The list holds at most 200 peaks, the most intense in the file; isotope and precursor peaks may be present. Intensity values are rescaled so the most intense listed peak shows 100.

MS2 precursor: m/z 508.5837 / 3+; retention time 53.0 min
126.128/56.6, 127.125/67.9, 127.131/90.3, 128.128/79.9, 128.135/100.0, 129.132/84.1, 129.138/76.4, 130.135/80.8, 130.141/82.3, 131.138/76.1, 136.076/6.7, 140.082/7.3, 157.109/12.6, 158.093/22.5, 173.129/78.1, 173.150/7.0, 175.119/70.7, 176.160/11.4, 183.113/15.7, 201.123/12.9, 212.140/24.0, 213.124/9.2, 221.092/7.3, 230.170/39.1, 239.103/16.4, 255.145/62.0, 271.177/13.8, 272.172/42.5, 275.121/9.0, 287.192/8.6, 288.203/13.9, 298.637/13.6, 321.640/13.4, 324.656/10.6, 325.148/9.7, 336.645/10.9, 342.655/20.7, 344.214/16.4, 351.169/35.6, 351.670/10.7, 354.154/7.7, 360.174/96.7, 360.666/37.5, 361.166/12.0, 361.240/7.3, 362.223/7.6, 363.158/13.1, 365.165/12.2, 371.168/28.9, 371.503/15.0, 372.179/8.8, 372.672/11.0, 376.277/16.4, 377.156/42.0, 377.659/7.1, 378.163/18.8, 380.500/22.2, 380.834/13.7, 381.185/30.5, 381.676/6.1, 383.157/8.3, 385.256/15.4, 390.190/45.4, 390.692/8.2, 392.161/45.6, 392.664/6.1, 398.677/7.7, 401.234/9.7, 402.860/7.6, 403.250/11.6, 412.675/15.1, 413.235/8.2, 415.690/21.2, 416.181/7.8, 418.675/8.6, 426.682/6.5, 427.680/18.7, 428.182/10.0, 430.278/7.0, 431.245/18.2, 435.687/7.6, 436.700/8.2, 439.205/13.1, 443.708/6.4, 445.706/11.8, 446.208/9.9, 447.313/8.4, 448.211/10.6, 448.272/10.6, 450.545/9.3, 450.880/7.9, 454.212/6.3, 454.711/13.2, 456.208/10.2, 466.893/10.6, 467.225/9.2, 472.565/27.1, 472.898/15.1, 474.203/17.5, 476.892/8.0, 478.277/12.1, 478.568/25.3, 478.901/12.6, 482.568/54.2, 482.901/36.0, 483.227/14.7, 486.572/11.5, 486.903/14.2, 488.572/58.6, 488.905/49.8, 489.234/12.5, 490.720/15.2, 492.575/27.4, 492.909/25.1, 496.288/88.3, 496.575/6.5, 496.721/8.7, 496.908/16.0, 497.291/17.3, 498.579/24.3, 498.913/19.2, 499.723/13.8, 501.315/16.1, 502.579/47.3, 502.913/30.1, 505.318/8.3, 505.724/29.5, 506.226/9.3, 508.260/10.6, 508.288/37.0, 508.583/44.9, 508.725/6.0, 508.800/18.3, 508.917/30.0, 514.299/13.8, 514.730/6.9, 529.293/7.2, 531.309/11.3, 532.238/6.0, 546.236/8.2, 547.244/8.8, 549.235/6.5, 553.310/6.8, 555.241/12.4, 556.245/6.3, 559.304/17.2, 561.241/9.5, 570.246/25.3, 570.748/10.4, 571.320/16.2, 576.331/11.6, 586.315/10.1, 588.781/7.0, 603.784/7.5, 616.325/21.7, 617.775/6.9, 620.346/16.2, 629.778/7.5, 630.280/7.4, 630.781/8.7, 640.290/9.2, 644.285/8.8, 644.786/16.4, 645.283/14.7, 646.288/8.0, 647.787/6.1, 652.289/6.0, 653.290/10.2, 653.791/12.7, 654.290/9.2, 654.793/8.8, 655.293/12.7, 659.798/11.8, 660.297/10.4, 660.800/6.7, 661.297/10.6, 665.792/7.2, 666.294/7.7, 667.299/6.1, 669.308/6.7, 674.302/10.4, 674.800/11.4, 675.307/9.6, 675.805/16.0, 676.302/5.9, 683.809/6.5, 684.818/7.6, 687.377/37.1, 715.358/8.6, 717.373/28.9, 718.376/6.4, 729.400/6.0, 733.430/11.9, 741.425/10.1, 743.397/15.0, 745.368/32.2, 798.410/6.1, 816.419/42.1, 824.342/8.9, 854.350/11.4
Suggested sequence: [TMT6plex]-GGSQGEAVGELPR with a calcium ion in place of two protons (+37.947 Da); the site is not settled
Certainty: 0.90
Precursor neutral mass: 1522.729 Da
Annotated peaks: 175.119 (y1 +R) | 272.172 (y2 +P) | 385.256 (y3 +L) | 514.299 (y4 +E) | 571.320 (y5 +G) | 741.425 (y7 +AV) | 454.711 (y8^2+ +E[Cation:Ca]) | 483.227 (y9^2+ +G) | 287.192 (b1 +[TMT6plex]-G) | 344.214 (b2 +G) | 431.245 (b3 +S) | 559.304 (b4 +Q) | 616.325 (b5 +G) | 854.350 (b7 +E[Cation:Ca]A) | 157.109 (y1-H2O) | 158.093 (y1-NH3) | 255.145 (y2-NH3) | 496.288 (y4-H2O) | 553.310 (y5-H2O) | 445.706 (y8-H2O^2+) | 413.235 (b3-H2O) | 403.250 (a3) | 531.309 (a4) | 502.579 (precursor-H2O^3+) | 508.583 (precursor^3+) | 230.170 (intact tag) | 126.128 (tag reporter) | 127.125 (tag reporter) | 127.131 (tag reporter) | 128.128 (tag reporter) | 128.135 (tag reporter) | 129.132 (tag reporter) | 129.138 (tag reporter) | 130.135 (tag reporter) | 130.141 (tag reporter) | 131.138 (tag reporter) | 446.208 (y8-H2O^2+ iso1) | 502.913 (precursor-H2O^3+ iso1) | 508.917 (precursor^3+ iso1)

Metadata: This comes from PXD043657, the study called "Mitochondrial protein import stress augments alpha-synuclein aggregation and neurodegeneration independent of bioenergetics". The sample under study is from Mus musculus. The sample: material: spinal cord, Triton X-100 insoluble fraction; extract: 0.5% Triton X-100 insoluble fraction. The digest was prepared with trypsin. Acquisition instrument: Orbitrap Fusion Lumos.